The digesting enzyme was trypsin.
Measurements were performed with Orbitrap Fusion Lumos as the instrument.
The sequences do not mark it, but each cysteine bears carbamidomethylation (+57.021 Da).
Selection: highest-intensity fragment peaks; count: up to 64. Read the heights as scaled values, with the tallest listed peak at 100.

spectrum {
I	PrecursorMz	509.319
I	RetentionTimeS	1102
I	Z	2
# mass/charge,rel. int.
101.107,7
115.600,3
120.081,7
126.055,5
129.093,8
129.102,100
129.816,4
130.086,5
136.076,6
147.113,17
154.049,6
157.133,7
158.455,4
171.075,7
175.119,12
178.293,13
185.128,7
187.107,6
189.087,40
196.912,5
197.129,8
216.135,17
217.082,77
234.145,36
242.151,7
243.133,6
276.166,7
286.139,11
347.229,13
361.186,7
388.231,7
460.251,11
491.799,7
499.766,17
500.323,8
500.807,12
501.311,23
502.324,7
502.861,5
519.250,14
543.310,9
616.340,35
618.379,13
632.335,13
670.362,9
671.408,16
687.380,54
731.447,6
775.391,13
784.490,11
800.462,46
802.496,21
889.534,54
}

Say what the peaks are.
y1-18 129.102
y9 889.534
y2 234.145
y8 802.496
b2 216.135
y1 147.113
b7 671.408
y6 618.379
y3 347.229
p-17(2+) 500.807
b8 784.490
a1 101.107
y1-17 130.086

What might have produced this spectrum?
KSALSALISK
Conf.: almost certain

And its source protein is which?
Tyrosine-protein kinase BAZ1B (baz1b, A8DZJ1), residues 466 to 475 (shared; other genes: 3).

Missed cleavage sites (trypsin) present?
n = 1; after K1.

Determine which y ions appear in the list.
y1, y2, y3, y6, y8 and y9.